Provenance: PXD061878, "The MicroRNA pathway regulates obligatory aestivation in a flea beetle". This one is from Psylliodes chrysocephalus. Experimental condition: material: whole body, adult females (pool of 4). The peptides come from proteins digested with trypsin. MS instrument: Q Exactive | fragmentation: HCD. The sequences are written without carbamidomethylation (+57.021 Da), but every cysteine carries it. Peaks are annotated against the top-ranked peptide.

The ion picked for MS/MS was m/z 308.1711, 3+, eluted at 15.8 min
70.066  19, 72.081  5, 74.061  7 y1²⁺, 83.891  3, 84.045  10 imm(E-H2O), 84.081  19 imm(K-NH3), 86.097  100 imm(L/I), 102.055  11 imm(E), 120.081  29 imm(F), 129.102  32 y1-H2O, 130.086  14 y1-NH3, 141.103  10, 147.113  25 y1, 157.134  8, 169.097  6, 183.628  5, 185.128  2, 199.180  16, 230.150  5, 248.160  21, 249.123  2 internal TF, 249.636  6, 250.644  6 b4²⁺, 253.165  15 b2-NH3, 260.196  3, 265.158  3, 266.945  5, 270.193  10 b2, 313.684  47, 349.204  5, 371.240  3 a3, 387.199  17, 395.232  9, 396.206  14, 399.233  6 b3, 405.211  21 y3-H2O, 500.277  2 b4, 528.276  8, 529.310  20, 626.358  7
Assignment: RLETFEK 65%; LNAQTFTK 5%
More than one peptide fits the precursor and some of the fragments.
Observed mass: 921.491 Da